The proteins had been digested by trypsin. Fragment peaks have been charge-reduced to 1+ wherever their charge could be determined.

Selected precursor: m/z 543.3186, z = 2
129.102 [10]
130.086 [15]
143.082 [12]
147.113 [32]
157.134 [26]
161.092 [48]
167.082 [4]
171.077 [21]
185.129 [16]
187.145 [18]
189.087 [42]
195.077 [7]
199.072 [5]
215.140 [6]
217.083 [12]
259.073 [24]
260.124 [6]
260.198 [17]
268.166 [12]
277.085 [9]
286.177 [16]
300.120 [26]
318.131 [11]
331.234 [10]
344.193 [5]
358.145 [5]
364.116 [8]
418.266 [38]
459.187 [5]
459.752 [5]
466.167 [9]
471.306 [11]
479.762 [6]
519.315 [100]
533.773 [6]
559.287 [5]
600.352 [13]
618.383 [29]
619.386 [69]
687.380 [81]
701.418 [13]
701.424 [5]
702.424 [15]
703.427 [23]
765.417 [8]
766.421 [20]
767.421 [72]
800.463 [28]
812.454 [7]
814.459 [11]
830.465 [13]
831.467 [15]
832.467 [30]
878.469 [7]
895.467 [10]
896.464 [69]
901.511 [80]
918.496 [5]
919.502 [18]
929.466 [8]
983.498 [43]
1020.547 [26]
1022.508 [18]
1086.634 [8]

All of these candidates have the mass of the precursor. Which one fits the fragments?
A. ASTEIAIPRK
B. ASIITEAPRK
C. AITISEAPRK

Candidate C.

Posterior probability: 0.99
Annotated peaks: 147.113 y1, 471.306 y4, 600.352 y5, 687.380 y6, 344.193 y6++, 800.463 y7, 901.511 y8, 185.129 b2, 286.177 b3, 129.102 y1-H2O, 130.086 y1-NH3, 268.166 b3-H2O, 765.417 b8-H2O, 157.134 a2